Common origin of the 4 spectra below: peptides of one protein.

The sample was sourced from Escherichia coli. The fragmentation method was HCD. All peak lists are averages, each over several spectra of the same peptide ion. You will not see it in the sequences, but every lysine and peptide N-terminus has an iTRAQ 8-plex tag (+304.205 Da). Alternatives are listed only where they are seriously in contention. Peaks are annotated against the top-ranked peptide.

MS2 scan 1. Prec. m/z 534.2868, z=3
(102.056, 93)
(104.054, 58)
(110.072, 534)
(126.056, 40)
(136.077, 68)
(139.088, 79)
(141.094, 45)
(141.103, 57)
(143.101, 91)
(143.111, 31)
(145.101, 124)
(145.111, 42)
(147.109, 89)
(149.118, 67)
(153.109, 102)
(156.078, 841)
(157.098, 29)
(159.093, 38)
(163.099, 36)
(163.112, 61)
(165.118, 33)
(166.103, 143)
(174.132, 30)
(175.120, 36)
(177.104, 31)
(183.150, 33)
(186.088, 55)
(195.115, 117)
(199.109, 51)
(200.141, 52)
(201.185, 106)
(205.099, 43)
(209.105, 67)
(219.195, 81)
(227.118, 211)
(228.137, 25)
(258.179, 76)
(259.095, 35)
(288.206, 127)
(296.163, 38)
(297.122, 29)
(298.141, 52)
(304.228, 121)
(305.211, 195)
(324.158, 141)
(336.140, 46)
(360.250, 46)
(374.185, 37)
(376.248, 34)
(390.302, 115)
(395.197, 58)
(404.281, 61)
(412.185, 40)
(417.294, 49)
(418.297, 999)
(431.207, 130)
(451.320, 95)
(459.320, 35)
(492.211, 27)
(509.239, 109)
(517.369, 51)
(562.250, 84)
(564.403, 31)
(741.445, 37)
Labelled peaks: {"156.08": "y1 +H", "227.12": "y2 +A", "374.19": "y3 +F", "431.21": "y4 +G", "562.25": "y5 +M", "395.20": "y7^2+ +NL", "418.30": "b1 +L", "741.45": "b4 +PPE", "209.11": "y2-18", "390.30": "a1", "177.10": "GF-28 internal", "186.09": "AN internal", "195.12": "PP internal", "200.14": "NL-28 internal", "205.10": "GF internal", "228.14": "NL internal", "298.14": "PEA internal", "324.16": "PPE internal", "336.14": "MGF internal", "412.19": "PEAN internal", "509.24": "PPEAN internal", "102.06": "imm(E)", "104.05": "imm(M)", "110.07": "imm(H)", "305.21": "cleaved tag"}
Candidate peptides:
1) LPPEANLMGFAH | confident, 99%

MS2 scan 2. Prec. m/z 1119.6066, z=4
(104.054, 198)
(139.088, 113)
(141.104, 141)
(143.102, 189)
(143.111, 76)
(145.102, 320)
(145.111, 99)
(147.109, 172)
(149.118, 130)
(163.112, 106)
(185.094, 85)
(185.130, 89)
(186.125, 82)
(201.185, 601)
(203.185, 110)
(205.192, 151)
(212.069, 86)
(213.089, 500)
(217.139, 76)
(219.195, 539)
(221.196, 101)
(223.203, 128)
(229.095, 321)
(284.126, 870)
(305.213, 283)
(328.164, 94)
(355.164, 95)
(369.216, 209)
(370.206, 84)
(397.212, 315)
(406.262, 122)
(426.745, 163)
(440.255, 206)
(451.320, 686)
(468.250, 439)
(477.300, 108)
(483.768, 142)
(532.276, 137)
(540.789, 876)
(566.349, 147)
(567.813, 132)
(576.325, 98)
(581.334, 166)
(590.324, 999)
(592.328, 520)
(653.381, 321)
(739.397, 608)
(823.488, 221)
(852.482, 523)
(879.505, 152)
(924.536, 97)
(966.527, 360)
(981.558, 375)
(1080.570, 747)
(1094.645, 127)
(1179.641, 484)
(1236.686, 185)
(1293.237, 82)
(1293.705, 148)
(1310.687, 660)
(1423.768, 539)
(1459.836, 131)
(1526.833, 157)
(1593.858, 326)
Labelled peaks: {"451.32": "y1 +K", "566.35": "y2 +D", "653.38": "y3 +S", "823.49": "y5 +GL", "924.54": "y6 +T", "981.56": "y7 +G", "1094.65": "y8 +I", "1593.86": "y12", "1236.69": "y17^2+", "1526.83": "y23^2+", "406.26": "b1 +T", "477.30": "b2 +A", "592.33": "b3 +D", "739.40": "b4 +F", "852.48": "b5 +I", "966.53": "b6 +N", "1080.57": "b7 +N", "1179.64": "b8 +V", "1310.69": "b9 +M", "1423.77": "b10 +I", "185.09": "PD-28 internal", "185.13": "AL internal", "213.09": "PD internal", "229.10": "NN internal", "284.13": "PDA internal", "328.16": "NNV internal", "370.21": "AIGQ internal", "397.21": "IPDA internal", "468.25": "PDALA internal", "581.33": "PDALAI internal", "104.05": "imm(M)", "305.21": "cleaved tag"}
Candidate peptides:
1) TADFINNVMIPDALAIGQFNKPWSEIGTGLSDK | confident, 99%

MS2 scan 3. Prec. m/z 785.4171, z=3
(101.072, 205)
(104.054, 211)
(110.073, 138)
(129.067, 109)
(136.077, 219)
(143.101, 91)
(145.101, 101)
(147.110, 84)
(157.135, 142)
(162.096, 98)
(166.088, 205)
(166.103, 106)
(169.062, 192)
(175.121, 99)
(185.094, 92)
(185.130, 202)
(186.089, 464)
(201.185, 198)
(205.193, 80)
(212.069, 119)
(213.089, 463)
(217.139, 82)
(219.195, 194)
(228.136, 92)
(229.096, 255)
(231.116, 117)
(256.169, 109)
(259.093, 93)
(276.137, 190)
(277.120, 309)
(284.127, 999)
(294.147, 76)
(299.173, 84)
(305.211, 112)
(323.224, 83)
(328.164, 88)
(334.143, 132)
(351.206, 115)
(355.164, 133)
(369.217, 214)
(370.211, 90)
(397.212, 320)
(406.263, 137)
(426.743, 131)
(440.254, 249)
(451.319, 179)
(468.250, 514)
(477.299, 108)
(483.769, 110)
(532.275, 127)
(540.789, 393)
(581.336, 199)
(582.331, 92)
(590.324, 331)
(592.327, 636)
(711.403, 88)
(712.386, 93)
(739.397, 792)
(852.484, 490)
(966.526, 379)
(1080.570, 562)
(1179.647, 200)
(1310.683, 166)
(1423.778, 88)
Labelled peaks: {"166.09": "y1 +F", "294.15": "y2 +Q", "406.26": "b1 +T", "477.30": "b2 +A", "592.33": "b3 +D", "739.40": "b4 +F", "852.48": "b5 +I", "966.53": "b6 +N", "1080.57": "b7 +N", "1179.65": "b8 +V", "1310.68": "b9 +M", "1423.78": "b10 +I", "276.14": "y2-18", "277.12": "y2-17", "334.14": "y3-17", "711.40": "a4", "256.17": "ALA internal", "284.13": "PDA internal", "299.17": "IGQ internal", "328.16": "NNV internal", "370.21": "AIGQ internal", "397.21": "IPDA internal", "468.25": "PDALA internal", "581.34": "PDALAI internal", "101.07": "imm(Q)", "104.05": "imm(M)", "305.21": "cleaved tag", "582.33": "PDALAI internal M+1"}
Candidate peptides:
1) TADFINNVMIPDALAIGQF | confident, 99%

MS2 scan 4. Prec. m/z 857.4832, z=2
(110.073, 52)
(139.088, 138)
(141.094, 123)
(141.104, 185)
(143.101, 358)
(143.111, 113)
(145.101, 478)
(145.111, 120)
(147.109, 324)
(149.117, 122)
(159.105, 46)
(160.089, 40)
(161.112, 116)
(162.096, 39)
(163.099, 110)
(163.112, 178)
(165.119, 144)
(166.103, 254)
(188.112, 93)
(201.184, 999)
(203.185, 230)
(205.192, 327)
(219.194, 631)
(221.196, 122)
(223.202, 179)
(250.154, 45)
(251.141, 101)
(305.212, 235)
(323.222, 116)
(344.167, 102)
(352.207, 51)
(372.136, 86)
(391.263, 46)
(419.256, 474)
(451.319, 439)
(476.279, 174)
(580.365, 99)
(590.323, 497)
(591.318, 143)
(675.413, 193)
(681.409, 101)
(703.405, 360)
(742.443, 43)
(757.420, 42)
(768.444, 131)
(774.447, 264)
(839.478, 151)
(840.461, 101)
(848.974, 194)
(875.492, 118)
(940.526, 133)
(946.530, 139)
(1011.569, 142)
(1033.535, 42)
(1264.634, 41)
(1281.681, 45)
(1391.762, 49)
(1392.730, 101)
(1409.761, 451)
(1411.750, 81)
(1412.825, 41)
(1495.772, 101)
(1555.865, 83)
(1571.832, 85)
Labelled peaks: {"451.32": "y1 +K", "580.37": "y2 +E", "681.41": "y3 +T", "768.44": "y4 +S", "839.48": "y5 +A", "940.53": "y6 +T", "1011.57": "y7 +A", "419.26": "b1 +N", "476.28": "b2 +G", "590.32": "b3 +N", "703.41": "b4 +L", "774.45": "b5 +A", "875.49": "b6 +T", "946.53": "b7 +A", "757.42": "b5-17", "391.26": "a1", "675.41": "a4", "848.97": "precursor-17^2+", "305.21": "cleaved tag", "591.32": "b3 M+1"}
Candidate peptides:
1) NGNLATASTEK | confident, 99%

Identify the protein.
Hydrogenase-1 large chain (hyaB, P0ACD8).

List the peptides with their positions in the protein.
LPPEANLMGFAH (194-205), TADFINNVMIPDALAIGQF (267-285), TADFINNVMIPDALAIGQFNKPWSEIGTGLSDK (267-299), NGNLATASTEK (479-489).

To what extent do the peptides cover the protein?
Sequence coverage: 56/597 residues, 9%.